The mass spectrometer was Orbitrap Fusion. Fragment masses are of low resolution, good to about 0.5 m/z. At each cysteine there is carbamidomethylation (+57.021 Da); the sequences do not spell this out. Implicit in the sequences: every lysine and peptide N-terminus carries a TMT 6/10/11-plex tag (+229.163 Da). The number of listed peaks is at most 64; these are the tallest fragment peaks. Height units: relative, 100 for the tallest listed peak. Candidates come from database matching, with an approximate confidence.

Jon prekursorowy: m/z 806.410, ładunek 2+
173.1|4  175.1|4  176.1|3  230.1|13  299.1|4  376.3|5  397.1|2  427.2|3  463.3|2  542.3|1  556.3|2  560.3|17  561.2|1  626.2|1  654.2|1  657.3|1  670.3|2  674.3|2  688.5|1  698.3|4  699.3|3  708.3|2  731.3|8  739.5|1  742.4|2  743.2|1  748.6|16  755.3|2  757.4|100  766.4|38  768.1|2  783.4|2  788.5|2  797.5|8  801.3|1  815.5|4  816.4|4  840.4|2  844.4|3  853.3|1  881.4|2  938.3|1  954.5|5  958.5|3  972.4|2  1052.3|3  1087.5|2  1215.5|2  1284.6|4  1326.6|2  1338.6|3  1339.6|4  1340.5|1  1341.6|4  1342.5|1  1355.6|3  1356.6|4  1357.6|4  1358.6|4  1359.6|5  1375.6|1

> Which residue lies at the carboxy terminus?
K (lysine).

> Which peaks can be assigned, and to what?
- y1+, 376.3
- b1+, 397.1
- b2-H3PO4+, 427.2
- y2+, 463.3
- b3-H3PO4+, 556.3
- y3+, 560.3
- y3+ iso1, 561.2
- b4-H3PO4+, 670.3
- y4+, 674.3
- y5+, 731.3
- parent-H3PO4++, 757.4
- b4+, 768.1
- b5-H3PO4+, 783.4
- parent-H2O++, 797.5
- b6-H3PO4+, 840.4
- y6+, 844.4
- b5+, 881.4
- b7-H3PO4+, 954.5
- y7+, 958.5
- b7+, 1052.3
- y9+, 1215.5

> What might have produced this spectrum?
S[+79.9663]QENLGNPSK (99%)